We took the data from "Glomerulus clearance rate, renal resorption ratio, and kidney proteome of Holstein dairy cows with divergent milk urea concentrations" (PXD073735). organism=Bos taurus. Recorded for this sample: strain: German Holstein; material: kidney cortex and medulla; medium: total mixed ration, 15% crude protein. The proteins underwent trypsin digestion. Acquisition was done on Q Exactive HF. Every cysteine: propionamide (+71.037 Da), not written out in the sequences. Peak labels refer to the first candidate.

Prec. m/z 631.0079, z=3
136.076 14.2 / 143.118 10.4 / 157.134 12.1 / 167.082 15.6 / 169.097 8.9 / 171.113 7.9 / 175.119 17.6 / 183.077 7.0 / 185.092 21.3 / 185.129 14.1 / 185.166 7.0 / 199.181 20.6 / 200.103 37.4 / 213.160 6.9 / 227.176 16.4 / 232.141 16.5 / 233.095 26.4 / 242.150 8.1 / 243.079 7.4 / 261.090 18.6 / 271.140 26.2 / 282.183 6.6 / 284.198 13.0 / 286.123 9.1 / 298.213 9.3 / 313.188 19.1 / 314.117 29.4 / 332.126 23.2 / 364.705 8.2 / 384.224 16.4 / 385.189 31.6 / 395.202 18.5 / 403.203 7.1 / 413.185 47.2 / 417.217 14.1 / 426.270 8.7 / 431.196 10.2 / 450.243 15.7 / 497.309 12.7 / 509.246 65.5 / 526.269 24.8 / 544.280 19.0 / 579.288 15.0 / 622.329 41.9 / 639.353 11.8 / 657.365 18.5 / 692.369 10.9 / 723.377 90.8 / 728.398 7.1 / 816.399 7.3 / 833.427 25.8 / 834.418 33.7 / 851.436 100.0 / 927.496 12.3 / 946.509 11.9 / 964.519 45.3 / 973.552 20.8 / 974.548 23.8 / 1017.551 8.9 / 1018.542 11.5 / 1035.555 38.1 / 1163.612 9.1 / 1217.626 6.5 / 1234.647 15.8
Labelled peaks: 175.119 = y1 +R; 232.141 = y2 +G; 395.202 = y3 +Y; 509.246 = y4 +N; 622.329 = y5 +I; 723.377 = y6 +T; 851.436 = y7 +Q; 964.519 = y8 +L; 1035.555 = y9 +A; 1163.612 = y10 +Q; 1234.647 = y11 +A; 261.090 = b2 +EM; 332.126 = b3 +A; 431.196 = b4 +V; 544.280 = b5 +L; 657.365 = b6 +I; 728.398 = b7 +A; 927.496 = b9 +QA; 833.427 = y7-H2O; 834.418 = y7-NH3; 417.217 = y7-H2O++; 946.509 = y8-H2O; 1017.551 = y9-H2O; 1217.626 = y11-NH3; 243.079 = b2-H2O; 314.117 = b3-H2O; 413.185 = b4-H2O; 526.269 = b5-H2O; 639.353 = b6-H2O; 233.095 = a2; 403.203 = a4; 143.118 = AV-CO internal; 157.134 = IA-CO internal; 171.113 = AV internal; 185.129 = IA internal; 185.166 = VL-CO internal; 199.181 = LI-CO internal; 200.103 = AQ internal; 213.160 = VL internal; 227.176 = LI internal; 242.150 = LQ internal; 271.140 = AQA internal; 284.198 = AVL internal; 298.213 = LIA internal; 313.188 = IAQ internal; 384.224 = IAQA internal; 426.270 = LIAQ internal; 136.076 = imm(Y)
Rank 1: EMAVLIAQALQTINYGR [confident, 99%]
Mods: none | Molecular formula: C83H139N23O25S | Matched intensity: 83% | Bond coverage: 15 of 16 | Protein: Inositol-1-monophosphatase (IMPA2, E1BPR2) | Protein positions: 324-340 | Order not shown by the fragments: E1-M2